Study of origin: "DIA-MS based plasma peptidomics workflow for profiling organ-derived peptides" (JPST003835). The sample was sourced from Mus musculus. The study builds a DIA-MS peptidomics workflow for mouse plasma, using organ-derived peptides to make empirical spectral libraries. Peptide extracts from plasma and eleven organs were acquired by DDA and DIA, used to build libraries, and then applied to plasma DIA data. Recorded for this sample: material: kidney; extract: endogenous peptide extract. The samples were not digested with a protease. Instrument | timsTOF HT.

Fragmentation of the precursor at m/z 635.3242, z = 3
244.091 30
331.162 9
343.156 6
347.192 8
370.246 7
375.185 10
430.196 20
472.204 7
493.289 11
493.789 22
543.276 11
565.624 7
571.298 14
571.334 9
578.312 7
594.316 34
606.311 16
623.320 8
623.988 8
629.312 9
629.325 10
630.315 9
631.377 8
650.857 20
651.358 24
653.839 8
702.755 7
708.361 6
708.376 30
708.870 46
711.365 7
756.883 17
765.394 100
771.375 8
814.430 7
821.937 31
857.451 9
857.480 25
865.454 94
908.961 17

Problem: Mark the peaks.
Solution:
- y5, 631.377
- y7 +PE, 857.480
- y8^2 +K, 493.289
- y10^2 +SD, 594.316
- y11^2 +I, 650.857
- y12^2 +D, 708.376
- y13^2 +N, 765.394
- y14^2 +L, 821.937
- y15^2 +S, 865.454
- y16^2 +S, 908.961
- y16^3, 606.311
- b4, 375.185
- y3-H2O, 370.246
- y13-NH3^2, 756.883
- b3-H2O, 244.091
- b5-NH3, 472.204
- a4, 347.192
- parent-H2O^3, 629.325
- int(SDK), 331.162
- int(SLND), 430.196
- int(PEKDQL), 711.365
- y11^2 13C, 651.358

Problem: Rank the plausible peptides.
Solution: {"SSSLNDISDKPEKDQLK": "99%"}